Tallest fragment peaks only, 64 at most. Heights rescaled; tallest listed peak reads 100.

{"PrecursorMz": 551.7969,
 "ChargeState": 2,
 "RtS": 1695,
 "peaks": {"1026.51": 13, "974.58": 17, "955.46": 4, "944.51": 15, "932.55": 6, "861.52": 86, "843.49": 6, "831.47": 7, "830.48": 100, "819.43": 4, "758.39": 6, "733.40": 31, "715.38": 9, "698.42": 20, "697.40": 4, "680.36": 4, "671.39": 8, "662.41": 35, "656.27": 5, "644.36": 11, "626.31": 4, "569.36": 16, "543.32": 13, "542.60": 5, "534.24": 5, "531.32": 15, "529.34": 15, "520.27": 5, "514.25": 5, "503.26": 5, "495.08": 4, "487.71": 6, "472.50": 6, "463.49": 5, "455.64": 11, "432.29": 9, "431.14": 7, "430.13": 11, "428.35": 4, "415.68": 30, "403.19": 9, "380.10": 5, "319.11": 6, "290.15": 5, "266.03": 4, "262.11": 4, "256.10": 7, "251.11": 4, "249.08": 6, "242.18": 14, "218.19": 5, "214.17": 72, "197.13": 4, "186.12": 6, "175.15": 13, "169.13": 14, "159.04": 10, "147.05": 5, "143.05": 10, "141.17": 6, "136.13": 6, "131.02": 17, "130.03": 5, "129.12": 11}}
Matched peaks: 147.05: y1, 218.19: y2, 319.11: y3, 432.29: y4, 569.36: y5, 698.42: y6, 861.52: y7, 974.58: y8, 129.12: b1, 242.18: b2, 534.24: b4, 671.39: b5, 680.36: y6-H2O, 843.49: y7-H2O, 214.17: a2, 136.13: imm. Y
Sequence: [Carbamidomethyl]-ALYEHLTAK
Estimated probability: 0.85
Alternatives: another sequence or form - 0.15
Modified residues: carbamidomethylation on the N-terminus
Formula: C50H79N13O15
Calculated mass: 1101.5819 Da
Matched intensity: 35%
Backbone bonds with an ion: 8 of 8
Protein: Leucine-rich PPR motif-containing protein, mitochondrial (LRPPRC, P42704)
Species: Homo sapiens
Order taken from the database: none

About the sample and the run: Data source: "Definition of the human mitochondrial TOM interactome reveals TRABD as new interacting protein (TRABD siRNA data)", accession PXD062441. Organism(s): Homo sapiens. The sample: strain: HEK293 Flp-In T-REx; material: whole cell lysate; medium: SILAC DMEM high glucose with 10% dialyzed FBS; time: 72 h after siRNA transfection; silac mix: TRABD siRNA versus non-targeting siRNA. The digestion used trypsin. Instrument and fragmentation method: Orbitrap Ascend, HCD. The fragment scans are low resolution (about ±0.5 m/z).